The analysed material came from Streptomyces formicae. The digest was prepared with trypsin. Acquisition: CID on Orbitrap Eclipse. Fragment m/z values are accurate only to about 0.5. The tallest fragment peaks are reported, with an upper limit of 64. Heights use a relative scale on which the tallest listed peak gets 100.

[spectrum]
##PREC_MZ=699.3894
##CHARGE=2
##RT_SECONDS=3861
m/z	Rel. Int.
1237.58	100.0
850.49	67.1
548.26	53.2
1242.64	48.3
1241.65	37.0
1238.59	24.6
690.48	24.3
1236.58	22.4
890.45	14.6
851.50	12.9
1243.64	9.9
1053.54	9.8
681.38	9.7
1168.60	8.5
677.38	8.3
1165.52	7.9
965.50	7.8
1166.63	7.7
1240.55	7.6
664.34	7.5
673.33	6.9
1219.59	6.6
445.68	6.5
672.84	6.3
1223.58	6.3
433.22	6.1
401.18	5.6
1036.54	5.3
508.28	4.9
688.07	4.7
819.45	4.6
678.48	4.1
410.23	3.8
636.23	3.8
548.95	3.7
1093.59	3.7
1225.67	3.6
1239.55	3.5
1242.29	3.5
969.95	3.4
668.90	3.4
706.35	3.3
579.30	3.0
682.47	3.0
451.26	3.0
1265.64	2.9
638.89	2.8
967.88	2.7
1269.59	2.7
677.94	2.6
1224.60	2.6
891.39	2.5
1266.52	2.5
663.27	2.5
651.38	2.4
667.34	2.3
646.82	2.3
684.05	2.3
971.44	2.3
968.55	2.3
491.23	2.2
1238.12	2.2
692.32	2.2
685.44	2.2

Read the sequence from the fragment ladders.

From precursor m/z 699.3894 and charge 2+, the neutral mass comes to 1396.764 Da.

y ions read from the C-terminal end; the starting point is water plus a proton (19.018):
y ion 508.28: +489.26 = tentatively G + K(+304.21), order unknown
y ion 579.30: +71.02 = A
y ion 692.32: +113.02 = L/I
y ion 850.49: +158.17 = tentatively A + S, or G + T, order unknown
y ion 965.50: +115.01 = D
y ion 1036.54: +71.04 = A
MH+ minus the last y ion: 361.23 = G with the terminal +304.21

b ions, from the N-terminus, starting at a proton (1.007):
b ion 433.22: +432.21 = tentatively Q, or A + G, after taking off the terminal +304.21, order unknown
b ion 548.26: +115.04 = D
b ion 706.35: +158.09 = tentatively A + S, or G + T, order unknown
b ion 819.45: +113.10 = L/I
b ion 890.45: +71.00 = A
b ion 1053.54: +163.09 = Y
b ion 1166.63: +113.09 = L/I
b ion 1223.58: +56.95 = G
What remains between the final b ion and the whole peptide (MH+, less water)? 156.18 = R

The steps fix (tmtpro)-GAD<gap 158.09>LAYLGR, where a mass stands for residues that they leave open. L = Leu or Ile.

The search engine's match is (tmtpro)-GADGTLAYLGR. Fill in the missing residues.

GT weighs 158.069, for the gap of 158.09.
Whole peptide: calculated 1396.764 Da, measured 1396.764.

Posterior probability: 99%
What each peak is: y8 at 850.49; b3 at 548.26; prec-H2O^2 at 690.48; b7 at 890.45; y8 isotope at 851.50; b8 at 1053.54; y9 at 965.50; b9 at 1166.63; b10 at 1223.58; b2 at 433.22; y10 at 1036.54; y4 at 508.28; b6 at 819.45; b5 at 706.35; y5 at 579.30; b10 isotope at 1224.60; b7 isotope at 891.39; y4-NH3 at 491.23; y6 at 692.32